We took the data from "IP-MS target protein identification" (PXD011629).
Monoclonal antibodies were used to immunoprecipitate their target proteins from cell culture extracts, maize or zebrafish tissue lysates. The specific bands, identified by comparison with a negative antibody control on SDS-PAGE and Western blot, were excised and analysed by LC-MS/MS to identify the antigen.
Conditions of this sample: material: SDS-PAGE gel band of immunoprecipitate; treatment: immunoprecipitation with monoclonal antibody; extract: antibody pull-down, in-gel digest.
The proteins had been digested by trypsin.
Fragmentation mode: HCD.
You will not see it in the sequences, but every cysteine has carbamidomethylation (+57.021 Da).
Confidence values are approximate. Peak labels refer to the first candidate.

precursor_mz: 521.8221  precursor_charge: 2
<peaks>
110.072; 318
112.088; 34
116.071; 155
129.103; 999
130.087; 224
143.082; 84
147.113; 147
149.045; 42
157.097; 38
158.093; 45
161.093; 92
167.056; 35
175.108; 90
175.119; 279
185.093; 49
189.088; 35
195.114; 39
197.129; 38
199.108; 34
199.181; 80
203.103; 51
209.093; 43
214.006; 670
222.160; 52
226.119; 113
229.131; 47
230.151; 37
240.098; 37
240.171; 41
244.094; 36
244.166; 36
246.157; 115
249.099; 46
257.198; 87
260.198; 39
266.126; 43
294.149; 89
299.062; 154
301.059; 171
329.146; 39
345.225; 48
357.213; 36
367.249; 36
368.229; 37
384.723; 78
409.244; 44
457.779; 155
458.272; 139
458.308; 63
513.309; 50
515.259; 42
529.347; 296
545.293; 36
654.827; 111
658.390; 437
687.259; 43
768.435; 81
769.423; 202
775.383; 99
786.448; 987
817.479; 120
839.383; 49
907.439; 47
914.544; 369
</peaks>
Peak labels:
786.45 → y7
658.39 → y6
914.54 → y8
529.35 → y5
175.12 → y1
769.42 → y7-NH3
457.78 → y8++
246.16 → y2
257.20 → b2
768.44 → y7-H2O
384.72 → y7-H2O++
458.31 → y4
513.31 → precursor-NH3++
345.23 → y3
229.13 → y2-NH3
158.09 → y1-NH3
240.17 → b2-NH3
329.15 → int. QEA
368.23 → b3-NH3
367.25 → b3-H2O
112.09 → Imm-R-NH3
Shortlist:
#1 KKQEALVAR	confident
PTMs: none
Formula: C45H83N15O13
Monoisotopic mass: 1041.6295 Da
Share of listed intensity explained: 42%
Order not shown by the fragments: none